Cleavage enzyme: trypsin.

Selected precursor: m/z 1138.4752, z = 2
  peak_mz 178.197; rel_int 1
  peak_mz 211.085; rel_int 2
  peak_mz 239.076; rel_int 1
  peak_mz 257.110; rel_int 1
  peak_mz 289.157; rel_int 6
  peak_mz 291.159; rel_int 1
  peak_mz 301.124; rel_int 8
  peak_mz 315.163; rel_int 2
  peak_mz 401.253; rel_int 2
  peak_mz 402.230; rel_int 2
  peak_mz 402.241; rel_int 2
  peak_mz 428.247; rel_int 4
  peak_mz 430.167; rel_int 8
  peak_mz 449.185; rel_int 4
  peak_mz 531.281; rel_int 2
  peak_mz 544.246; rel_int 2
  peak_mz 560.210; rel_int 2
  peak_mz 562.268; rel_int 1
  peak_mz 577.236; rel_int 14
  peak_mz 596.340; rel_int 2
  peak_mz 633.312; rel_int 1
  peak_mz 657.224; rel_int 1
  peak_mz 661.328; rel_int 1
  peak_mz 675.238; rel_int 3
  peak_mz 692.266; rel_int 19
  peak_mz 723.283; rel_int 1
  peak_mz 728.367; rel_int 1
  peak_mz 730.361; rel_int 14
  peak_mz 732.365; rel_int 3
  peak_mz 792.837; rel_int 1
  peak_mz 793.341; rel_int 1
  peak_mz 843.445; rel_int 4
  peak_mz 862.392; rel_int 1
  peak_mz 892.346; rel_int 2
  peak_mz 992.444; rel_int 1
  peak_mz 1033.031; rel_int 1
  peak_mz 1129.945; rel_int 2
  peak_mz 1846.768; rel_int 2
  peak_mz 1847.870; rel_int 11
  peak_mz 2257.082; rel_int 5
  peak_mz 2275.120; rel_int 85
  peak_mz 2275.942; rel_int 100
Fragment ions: y3 289.16; b2 301.12; y4 402.24; b3 430.17; y5 531.28; b4-17 560.21; b4 577.24; b5-17 675.24; b5 692.27; y14^2+ 792.84; y14^2+ isotope 793.34; y8 862.39; precursor-17^2+ 1129.95; y16 1846.77
Top candidate: NWEFDPYEGFESDEEIGGR - very likely, 90%
Modified residues: none
Elemental formula: C101H134N24O37
Theoretical neutral mass: 2274.9342 Da
Explained intensity: 22%
Bonds covered: 8 of 18
Order not fixed by the main ion series: N1-W2, P6-E11, S12-E14, G17-R19